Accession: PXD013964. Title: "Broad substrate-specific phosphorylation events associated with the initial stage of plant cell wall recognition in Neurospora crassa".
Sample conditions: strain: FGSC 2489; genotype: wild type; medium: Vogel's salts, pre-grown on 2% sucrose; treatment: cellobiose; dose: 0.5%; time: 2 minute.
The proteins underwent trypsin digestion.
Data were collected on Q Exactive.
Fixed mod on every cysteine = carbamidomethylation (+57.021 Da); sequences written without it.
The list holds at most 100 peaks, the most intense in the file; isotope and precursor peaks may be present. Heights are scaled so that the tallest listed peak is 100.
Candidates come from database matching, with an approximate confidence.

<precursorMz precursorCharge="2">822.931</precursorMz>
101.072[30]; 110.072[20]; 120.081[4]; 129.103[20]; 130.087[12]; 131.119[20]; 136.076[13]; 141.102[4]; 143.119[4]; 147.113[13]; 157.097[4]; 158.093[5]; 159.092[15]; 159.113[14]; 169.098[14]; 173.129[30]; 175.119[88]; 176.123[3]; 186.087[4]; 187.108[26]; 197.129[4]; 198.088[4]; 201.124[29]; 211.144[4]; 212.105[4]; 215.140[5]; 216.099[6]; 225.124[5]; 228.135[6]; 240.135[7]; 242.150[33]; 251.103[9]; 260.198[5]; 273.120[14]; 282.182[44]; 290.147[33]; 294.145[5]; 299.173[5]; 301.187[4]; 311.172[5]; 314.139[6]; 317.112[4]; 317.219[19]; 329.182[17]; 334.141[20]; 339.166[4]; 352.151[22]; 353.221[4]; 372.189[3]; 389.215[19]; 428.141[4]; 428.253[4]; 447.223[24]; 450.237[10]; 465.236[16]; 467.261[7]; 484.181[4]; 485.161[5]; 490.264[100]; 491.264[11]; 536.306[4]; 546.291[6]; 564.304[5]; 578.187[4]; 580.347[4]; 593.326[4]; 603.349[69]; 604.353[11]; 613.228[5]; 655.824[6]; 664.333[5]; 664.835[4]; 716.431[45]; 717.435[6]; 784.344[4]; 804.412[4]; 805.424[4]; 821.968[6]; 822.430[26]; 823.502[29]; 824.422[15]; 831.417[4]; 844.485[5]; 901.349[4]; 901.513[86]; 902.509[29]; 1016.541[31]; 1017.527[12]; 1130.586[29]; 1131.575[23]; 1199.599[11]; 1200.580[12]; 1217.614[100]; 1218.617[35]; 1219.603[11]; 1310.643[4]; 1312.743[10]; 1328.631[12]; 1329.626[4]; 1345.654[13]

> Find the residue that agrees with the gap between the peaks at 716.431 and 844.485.
It works out to 128.054, which fits glutamine (Q) (residue mass 128.059).

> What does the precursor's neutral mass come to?
1643.847 Da, which is the difference m/z − 1.00728 multiplied by 2.

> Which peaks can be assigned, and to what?
imm. Q 101.07; y1-NH3+ 158.09; a2+ 159.11; b2-H2O+ 169.10; internal-SL-CO 173.13; y1+ 175.12; y1+ 13C 176.12; internal-GQ 186.09; b2+ 187.11; internal-IT-H2O 197.13; internal-QS-H2O 198.09; internal-SL 201.12; internal-IT 215.14; internal-QS 216.10; internal-LQ 242.15; y2-NH3+ 273.12; b3-H2O+ 282.18; y2+ 290.15; internal-GQI 299.17; internal-SLQ-H2O 311.17; internal-SND 317.11; internal-SLQ 329.18; y3-NH3+ 372.19; y3+ 389.22; b4+ 428.25; y4+ 490.26; y4+ 13C 491.26; y5+ 603.35; y5+ 13C 604.35; y12-H2O++ 664.33; y12-H2O++ 13C 664.84; y6+ 716.43; y6+ 13C 717.44; b8-NH3+ 784.34; y7+ 844.49; y8+ 901.51; y8+ 13C 902.51; y9+ 1016.54; y10+ 1130.59; y11-H2O+ 1199.60; y11-NH3+ 1200.58; y11+ 1217.61; y11+ 13C 1218.62; y12-NH3+ 1328.63; y12-NH3+ 13C 1329.63

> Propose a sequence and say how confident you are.
1) VSLQSNDGQIITVDR, probability 0.99

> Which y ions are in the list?
y1, y2, y3, y4, y5, y6, y7, y8, y9, y10 and y11.

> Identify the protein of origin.
E3 ubiquitin ligase complex SCF subunit scon-3 (scon-3, Q8NK13), residues 12 to 26.

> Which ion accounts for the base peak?
The peak at m/z 490.264 is assigned to y4+, which represents the last 4 residues (TVDR), charge 1+.

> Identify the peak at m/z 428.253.
m/z 428.253 is identified as b4+, representing the first 4 residues (VSLQ), charge 1+.